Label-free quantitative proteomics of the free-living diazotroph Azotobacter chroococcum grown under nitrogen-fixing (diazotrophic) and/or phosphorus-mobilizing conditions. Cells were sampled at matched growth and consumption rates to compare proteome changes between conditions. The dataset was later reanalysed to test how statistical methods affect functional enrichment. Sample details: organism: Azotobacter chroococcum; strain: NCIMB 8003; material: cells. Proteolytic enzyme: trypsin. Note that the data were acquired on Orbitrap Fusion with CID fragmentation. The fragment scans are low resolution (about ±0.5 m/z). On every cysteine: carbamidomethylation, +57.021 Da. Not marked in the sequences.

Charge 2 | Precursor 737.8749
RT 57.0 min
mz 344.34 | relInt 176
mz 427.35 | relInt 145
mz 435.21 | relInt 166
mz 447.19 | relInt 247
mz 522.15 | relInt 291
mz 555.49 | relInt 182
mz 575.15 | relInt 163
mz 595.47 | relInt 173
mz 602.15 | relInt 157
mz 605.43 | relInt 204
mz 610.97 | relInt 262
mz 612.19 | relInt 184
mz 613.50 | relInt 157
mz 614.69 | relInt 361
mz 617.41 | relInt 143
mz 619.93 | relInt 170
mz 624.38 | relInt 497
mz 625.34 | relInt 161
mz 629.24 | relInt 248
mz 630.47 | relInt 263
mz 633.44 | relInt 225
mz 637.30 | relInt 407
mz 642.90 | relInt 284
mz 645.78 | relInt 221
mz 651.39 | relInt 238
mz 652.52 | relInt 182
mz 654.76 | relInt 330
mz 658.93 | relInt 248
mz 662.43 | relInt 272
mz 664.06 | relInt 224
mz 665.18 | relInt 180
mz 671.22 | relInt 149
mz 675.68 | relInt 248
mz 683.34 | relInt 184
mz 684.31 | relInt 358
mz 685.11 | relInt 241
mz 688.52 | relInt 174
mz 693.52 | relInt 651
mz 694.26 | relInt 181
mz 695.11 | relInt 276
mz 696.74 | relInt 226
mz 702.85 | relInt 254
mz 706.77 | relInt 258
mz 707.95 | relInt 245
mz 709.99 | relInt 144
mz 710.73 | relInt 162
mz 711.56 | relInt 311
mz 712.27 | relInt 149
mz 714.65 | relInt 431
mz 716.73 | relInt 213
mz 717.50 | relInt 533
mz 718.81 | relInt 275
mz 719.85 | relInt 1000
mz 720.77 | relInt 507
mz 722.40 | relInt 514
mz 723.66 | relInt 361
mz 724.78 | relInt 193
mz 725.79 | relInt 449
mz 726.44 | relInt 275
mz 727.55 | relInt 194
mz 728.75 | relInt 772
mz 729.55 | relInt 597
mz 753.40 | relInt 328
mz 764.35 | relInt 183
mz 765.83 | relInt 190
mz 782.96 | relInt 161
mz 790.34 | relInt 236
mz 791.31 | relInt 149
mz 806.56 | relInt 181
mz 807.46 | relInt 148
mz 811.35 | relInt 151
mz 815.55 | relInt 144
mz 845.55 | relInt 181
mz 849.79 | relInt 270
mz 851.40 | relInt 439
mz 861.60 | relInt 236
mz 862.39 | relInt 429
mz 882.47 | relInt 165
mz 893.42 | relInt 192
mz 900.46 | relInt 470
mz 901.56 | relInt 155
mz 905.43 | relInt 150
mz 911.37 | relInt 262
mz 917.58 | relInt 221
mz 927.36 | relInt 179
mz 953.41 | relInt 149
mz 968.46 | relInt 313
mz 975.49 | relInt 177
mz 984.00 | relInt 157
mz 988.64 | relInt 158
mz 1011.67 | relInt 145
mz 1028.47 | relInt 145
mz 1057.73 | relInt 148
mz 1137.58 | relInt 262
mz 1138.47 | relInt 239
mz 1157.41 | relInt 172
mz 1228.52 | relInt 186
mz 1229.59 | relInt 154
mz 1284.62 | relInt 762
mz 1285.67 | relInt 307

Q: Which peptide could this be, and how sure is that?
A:
1. FVAEQFEGKTFTA, secure, 99%

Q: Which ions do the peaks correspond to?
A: {"447.19": "b4", "624.38": "y6", "625.34": "y6 M+1", "693.52": "b12^2+", "722.40": "b6", "728.75": "precursor-18^2+", "753.40": "y7", "851.40": "b7", "882.47": "y8-18", "900.46": "y8", "901.56": "y8 M+1", "1028.47": "y9", "1137.58": "b10", "1138.47": "b10 M+1", "1228.52": "y11", "1229.59": "y11 M+1", "1284.62": "b11", "1285.67": "b11 M+1"}

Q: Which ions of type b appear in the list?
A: b4, b6, b7, b10, b11 and b12.

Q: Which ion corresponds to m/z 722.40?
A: Peak m/z 722.40 -> b6: the first 6 residues (FVAEQF), charge 1+.

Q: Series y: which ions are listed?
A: y6, y7, y8, y9 and y11.